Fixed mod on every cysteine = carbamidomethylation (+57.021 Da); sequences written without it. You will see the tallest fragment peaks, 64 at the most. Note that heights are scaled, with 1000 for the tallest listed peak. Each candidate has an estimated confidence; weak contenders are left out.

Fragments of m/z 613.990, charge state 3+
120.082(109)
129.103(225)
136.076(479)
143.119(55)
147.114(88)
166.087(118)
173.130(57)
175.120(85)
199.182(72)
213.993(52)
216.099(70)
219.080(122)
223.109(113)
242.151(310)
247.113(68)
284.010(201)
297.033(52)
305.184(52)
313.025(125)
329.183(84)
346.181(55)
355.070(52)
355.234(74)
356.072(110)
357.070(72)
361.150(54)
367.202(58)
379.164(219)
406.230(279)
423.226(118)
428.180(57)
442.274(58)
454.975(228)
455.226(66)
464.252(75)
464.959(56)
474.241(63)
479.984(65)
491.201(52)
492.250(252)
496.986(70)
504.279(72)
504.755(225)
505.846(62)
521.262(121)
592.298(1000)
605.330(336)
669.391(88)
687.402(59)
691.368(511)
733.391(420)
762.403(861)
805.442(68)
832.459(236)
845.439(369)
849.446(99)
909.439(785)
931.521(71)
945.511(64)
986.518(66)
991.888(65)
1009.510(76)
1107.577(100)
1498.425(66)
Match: YSQLLQVVM[Oxidation]AVADTSAK (prob. 90%)
Modifications: oxidation on M9
Formula: C80H134N20O27S
Calculated monoisotopic mass: 1838.9448 Da
Share of listed intensity explained: 75%
Backbone bonds with an ion: 13 of 16
Fragment annotation:
| m/z | ion |
|---|---|
| 129.10 | y1-H2O |
| 136.08 | Imm-Y |
| 147.11 | y1 |
| 216.10 | int SQ |
| 219.08 | int M[Oxidation]A |
| 223.11 | a2 |
| 242.15 | int QL |
| 247.11 | int VM[Oxidation] |
| 305.18 | y3 |
| 329.18 | int SQL |
| 346.18 | y7++ |
| 355.23 | int QLL |
| 361.15 | b3-H2O |
| 379.16 | b3 |
| 406.23 | y4 |
| 423.23 | y9-CH4SO++ |
| 455.23 | y9++ |
| 464.25 | a4 |
| 474.24 | b4-H2O |
| 492.25 | b4 |
| 504.76 | y10++ |
| 521.26 | y5 |
| 592.30 | y6 |
| 605.33 | b5 |
| 691.37 | y7 |
| 733.39 | b6 |
| 762.40 | y8 |
| 832.46 | b7 |
| 845.44 | y9-CH4SO |
| 909.44 | y9 |
| 931.52 | b8 |
| 1107.58 | y11 |

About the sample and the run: In terms of species, the sample is from Homo sapiens. Fragmentation technique: HCD.